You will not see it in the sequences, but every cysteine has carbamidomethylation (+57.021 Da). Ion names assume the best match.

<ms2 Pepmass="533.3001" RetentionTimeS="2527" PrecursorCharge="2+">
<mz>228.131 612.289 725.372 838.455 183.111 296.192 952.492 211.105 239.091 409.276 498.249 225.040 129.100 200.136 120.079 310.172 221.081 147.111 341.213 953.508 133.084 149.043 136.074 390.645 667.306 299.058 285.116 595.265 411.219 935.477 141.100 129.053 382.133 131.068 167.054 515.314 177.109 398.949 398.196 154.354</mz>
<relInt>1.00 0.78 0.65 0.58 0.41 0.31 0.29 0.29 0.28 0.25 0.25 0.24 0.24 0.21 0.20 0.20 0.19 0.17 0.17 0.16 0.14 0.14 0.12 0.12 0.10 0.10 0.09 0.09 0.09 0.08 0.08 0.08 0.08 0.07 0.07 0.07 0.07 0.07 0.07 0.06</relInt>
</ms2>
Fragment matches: y1 +K 147.111 | y2 +Y 310.172 | y3 +T 411.219 | y4 +S 498.249 | y5 +N 612.289 | y6 +I 725.372 | y7 +L 838.455 | y8 +N 952.492 | b2 +LN 228.131 | b3 +L 341.213 | y1-H2O 129.100 | y5-NH3 595.265 | y8-NH3 935.477 | b2-NH3 211.105 | a2 200.136 | imm. Y 136.074
Proposed peptides:
1. LNLINSTYK (confidence 0.99)
Mods: none; Molecular formula: C48H80N12O15; Theoretical neutral mass: 1064.5866 Da; Mass error: -0.9 ppm; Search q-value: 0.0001; From protein: ATP synthase subunit b, chloroplastic (atpF, P56759); Organism: Arabidopsis thaliana; Neutral mass: 1064.586 Da; Residues the ladder does not order: none

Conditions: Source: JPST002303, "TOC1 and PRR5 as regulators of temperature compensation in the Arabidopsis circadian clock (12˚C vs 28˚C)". Sampled organism(s): Arabidopsis thaliana. Digestion enzyme: trypsin. MS/MS on Orbitrap Exploris 480, fragmentation by HCD.